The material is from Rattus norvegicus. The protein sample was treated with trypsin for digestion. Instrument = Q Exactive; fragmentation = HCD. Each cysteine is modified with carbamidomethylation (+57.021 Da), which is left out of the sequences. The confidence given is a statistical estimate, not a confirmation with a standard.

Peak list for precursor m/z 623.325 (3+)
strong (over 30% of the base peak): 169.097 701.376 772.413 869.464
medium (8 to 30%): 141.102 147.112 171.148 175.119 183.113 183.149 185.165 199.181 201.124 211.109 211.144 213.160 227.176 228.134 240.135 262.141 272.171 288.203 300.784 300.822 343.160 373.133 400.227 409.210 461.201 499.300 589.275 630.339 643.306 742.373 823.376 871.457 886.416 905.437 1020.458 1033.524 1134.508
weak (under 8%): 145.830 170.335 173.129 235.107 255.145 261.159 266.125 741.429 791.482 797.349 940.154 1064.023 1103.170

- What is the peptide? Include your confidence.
  ILEDQESALPAAMVQPR
Match probability: 0.99

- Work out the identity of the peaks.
  175.119: y1; 199.181: a2; 227.176: b2; 240.135: int. PAA; 255.145: y2-NH3; 272.171: y2; 373.133: int. EDQ; 400.227: y3; 499.300: y4; 630.339: y5; 701.376: y6; 772.413: y7; 869.464: y8; 886.416: b8